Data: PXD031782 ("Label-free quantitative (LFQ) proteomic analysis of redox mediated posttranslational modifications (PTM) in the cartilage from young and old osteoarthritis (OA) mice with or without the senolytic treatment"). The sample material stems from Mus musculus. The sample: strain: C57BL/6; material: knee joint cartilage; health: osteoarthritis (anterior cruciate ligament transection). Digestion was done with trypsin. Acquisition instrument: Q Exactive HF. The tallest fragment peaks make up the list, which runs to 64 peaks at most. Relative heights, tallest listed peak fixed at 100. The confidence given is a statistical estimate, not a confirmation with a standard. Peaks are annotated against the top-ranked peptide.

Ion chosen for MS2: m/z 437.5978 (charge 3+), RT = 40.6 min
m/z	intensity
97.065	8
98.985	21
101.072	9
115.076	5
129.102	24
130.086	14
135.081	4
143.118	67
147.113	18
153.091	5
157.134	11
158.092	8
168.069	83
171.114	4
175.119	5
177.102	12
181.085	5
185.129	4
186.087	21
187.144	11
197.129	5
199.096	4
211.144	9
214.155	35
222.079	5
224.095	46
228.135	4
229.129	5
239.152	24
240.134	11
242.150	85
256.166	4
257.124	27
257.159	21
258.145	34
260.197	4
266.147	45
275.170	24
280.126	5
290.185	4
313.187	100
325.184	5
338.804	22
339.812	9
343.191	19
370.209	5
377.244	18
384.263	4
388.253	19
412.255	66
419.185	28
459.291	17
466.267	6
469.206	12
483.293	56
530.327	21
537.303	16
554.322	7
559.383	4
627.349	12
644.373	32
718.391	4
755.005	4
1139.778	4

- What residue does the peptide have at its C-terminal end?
  Lysine (K)

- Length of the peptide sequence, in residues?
  Number of residues: 13.

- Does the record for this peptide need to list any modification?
  Yes, the peptide is modified: carbamidomethylation on the N-terminus.

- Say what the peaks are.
  101.072 = imm Q | 129.102 = y1-18 | 130.086 = y1-17 | 143.118 = a1 | 147.113 = y1 | 157.134 = int(AI-28) | 158.092 = int(NA-28) | 171.114 = b1 | 185.129 = int(AI) | 186.087 = int(NA) | 214.155 = a2 | 228.135 = int(IN) | 242.150 = b2 | 256.166 = int(AAI) | 257.124 = int(NAA) | 257.159 = y5-17^2 | 258.145 = y2-17 | 275.170 = y2 | 313.187 = b3 | 370.209 = int(AAIN) | 384.263 = a4 | 388.253 = y3 | 412.255 = b4 | 459.291 = y4 | 483.293 = b5 | 530.327 = y5 | 554.322 = b6 | 627.349 = y6-17 | 644.373 = y6

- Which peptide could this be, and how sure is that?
  - [Carbamidomethyl]-LAAVAAINAAIQK | 90%

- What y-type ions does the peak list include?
  y1, y2, y3, y4, y5 and y6.

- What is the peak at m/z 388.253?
  The ion y3 gives the peak at m/z 388.253; it corresponds to the last 3 residues (IQK), charge 1+.